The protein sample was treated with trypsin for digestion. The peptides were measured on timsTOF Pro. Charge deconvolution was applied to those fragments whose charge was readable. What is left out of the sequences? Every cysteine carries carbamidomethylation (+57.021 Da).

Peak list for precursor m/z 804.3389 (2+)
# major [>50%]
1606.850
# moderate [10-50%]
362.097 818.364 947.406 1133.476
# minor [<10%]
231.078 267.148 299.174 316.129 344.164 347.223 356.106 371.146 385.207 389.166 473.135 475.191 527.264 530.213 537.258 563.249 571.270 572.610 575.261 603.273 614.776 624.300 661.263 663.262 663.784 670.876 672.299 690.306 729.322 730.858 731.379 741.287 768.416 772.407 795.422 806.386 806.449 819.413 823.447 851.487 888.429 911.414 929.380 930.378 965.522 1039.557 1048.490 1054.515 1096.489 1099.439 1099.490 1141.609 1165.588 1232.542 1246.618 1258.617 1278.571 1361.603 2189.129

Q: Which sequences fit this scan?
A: DMDLWEQQEEER (0.99)

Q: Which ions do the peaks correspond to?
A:
362.097,b3
475.191,b4
614.776,y9-H2O^2
661.263,b5
672.299,y5-H2O
690.306,y5
818.364,y6
929.380,y7-H2O
930.378,y7-NH3
947.406,y7
1133.476,y8
1361.603,y10

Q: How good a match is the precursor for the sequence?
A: By calculation the m/z is 804.3358, which means an error of +3.9 ppm.

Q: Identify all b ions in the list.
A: b3, b4 and b5.

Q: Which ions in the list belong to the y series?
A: y5, y6, y7, y8 and y10.